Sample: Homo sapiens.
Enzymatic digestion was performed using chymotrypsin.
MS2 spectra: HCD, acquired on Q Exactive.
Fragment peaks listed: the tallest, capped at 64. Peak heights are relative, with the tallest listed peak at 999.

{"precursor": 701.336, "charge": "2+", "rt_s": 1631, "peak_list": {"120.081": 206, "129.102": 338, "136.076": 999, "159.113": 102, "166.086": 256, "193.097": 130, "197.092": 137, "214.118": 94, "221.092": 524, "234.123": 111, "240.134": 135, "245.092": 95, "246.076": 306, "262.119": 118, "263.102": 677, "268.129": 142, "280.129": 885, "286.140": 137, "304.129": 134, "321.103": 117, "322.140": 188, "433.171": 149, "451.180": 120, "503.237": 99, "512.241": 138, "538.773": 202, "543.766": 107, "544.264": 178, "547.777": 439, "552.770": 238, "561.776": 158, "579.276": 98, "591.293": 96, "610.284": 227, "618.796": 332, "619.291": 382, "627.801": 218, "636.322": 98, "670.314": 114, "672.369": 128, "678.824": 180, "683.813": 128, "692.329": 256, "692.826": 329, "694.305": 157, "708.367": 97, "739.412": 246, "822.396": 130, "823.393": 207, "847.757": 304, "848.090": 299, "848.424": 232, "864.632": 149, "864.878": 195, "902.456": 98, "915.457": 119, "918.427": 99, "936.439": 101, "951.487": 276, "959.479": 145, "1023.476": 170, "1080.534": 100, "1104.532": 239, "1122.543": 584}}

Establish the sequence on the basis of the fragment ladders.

For precursor m/z 701.336 and charge 2+: neutral mass 1400.657 Da.

The y ladder begins at 19.018 (water plus a proton) and is read from the C-terminus:
y1 166.086: +147.068 = F
y2 280.129: +114.043 = N
y? 708.367: +428.238 = unidentified residues
y? 823.393: +115.026 = D
y? 951.487: +128.094 = K
y? 1080.534: +129.047 = E
Remainder from the last y ion to MH+: 321.13 = unidentified residues

b ladder, starting at 1.007 for a proton, read from the N-terminus:
b2 221.092: +220.085 = a mass that would fit G + Y
b3 322.140: +101.048 = T
b4 451.180: +129.040 = E
b5 579.276: +128.096 = K
b6 694.305: +115.029 = D
b7 822.396: +128.091 = K
b8 936.439: +114.043 = N
b9 1023.476: +87.037 = S
b10 1122.543: +99.067 = V
Mass difference, last b ion to MH+ minus H2O: 261.11 = a mass that would fit F + N

Reading, N- to C-terminus: [gap 220.085]TEKDKNSVNF (unresolved stretches are given as masses).

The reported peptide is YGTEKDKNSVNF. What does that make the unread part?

220.085 Da is YG, whose residues add up to 220.085.
Total: 1400.657 Da calculated, 1400.657 Da from the precursor.

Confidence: confident
Fragment ions:
imm. F	120.081
imm. Y	136.076
y1	166.086
a2	193.097
int(VN)	214.118
b2	221.092
y2-H2O	262.119
y2-NH3	263.102
y2	280.129
b3-H2O	304.129
b3	322.140
b4-H2O	433.171
b4	451.180
b9-H2O++	503.237
b9++	512.241
b10-H2O++	552.770
b10++	561.776
b5	579.276
y10++	591.293
b11-NH3++	610.284
b11++	618.796
parent-H2O++	692.329
parent-NH3++	692.826
b6	694.305
y6	708.367
b7	822.396
y7	823.393
b8-H2O	918.427
b8	936.439
y8	951.487
b9	1023.476
y9	1080.534
b10-H2O	1104.532
b10	1122.543